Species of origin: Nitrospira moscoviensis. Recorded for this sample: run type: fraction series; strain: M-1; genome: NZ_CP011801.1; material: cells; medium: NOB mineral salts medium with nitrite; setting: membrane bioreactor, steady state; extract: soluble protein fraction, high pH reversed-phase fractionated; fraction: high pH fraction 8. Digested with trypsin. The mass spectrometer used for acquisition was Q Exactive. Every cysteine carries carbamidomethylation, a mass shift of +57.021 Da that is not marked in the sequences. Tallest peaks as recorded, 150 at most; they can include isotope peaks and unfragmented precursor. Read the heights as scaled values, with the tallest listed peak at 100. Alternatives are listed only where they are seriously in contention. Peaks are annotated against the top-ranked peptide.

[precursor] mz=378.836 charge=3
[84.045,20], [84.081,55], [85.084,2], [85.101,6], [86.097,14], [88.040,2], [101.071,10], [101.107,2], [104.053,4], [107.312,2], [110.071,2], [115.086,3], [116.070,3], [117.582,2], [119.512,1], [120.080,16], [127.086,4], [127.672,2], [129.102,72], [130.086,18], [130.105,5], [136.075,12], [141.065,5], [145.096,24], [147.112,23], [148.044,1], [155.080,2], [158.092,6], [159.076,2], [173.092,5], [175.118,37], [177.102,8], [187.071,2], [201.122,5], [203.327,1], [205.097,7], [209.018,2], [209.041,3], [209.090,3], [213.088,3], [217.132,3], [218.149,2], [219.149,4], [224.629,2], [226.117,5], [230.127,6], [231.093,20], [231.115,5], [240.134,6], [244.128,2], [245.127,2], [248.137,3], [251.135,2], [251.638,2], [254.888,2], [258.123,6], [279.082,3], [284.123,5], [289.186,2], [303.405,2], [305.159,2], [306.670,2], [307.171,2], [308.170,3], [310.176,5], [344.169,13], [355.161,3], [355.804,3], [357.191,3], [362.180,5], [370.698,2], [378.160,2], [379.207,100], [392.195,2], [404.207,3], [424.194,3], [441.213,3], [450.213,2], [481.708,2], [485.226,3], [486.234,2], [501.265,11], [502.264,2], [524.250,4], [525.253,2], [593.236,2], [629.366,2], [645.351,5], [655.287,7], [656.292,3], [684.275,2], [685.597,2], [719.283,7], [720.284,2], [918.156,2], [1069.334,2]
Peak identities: 147.11 (y1 +K), 310.18 (y2 +Y), 441.21 (y3 +M), 719.28 (y5 +MM[+15.9949]), 424.19 (y6^2 +K), 481.71 (y7^2 +D), 173.09 (b2 +TA), 129.10 (y1-18), 130.09 (y1-17), 524.25 (y4-64), 655.29 (y5-64), 392.20 (y6-64^2), 155.08 (b2-18), 145.10 (a2), 84.08 (immonium K-17), 88.04 (immonium D), 101.11 (immonium K), 104.05 (immonium M), 136.08 (immonium Y), 85.08 (immonium K-17+i), 130.11 (y1-18+i), 525.25 (y4-64+i), 656.29 (y5-64+i), 720.28 (y5+i)
Plausible peptides: {"TADKMM[+15.9949]MYK": 0.55, "TADKM[+15.9949]MMYK": 0.40}
Same sequence; the site is what is uncertain.
Observed mass: 1133.486 Da